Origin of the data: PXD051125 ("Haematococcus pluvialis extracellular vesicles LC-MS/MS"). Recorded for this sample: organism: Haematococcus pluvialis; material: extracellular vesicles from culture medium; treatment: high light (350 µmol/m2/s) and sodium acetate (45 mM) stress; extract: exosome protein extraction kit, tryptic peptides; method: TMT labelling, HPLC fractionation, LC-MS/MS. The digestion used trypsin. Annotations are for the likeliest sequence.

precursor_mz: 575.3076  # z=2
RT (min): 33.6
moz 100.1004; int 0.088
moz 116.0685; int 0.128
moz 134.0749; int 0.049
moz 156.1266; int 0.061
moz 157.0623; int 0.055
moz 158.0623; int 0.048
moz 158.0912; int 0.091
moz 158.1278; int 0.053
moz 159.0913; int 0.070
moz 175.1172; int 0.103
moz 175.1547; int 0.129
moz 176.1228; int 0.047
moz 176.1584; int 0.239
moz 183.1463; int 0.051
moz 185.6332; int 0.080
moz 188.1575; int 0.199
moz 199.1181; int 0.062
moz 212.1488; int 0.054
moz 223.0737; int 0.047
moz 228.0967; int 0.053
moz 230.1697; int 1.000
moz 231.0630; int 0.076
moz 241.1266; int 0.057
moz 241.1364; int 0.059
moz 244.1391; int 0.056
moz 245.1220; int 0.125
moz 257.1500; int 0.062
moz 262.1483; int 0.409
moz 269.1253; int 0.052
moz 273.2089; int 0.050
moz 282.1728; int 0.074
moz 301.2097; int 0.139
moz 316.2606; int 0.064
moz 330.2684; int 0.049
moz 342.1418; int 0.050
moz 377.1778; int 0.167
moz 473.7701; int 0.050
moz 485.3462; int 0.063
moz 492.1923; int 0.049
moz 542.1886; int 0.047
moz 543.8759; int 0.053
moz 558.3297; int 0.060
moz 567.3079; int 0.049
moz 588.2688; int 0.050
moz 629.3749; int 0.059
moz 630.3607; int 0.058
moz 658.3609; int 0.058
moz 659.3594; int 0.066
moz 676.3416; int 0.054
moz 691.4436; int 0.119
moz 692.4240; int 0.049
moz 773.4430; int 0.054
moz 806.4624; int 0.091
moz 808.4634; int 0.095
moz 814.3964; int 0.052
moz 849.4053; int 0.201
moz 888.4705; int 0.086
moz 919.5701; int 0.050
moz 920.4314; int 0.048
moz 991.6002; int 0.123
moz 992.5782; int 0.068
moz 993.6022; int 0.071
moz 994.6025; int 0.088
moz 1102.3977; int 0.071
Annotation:
y1 +R	175.1172
y2 +S	262.1483
y3 +D	377.1778
y7	849.4053
b1 +(tmt)-A	301.2097
b5	773.4430
b6 +D	888.4705
y1-NH3	158.0912
y2-H2O	244.1391
y2-NH3	245.1220
a1	273.2089
internal-PLFN(deam)D	588.2688
cleaved tag	230.1697
Peptide candidates:
1. (tmt)-APLFN(deam)DSR - 95%
Modifications: a TMT 6/10/11-plex tag on the N-terminus and deamidation on N5 | Chemical formula: C48[13C]4H81N12[15N]O16 | Share of listed intensity explained: 41% | Backbone bonds with an ion: 4 of 7 | Source protein: NADP-dependent oxidoreductase domain-containing protein (HaLaN_04350, A0A699YR50) | Residues: 176-183 | Observed mass: 1148.601 Da | Order taken from the database: P2-N5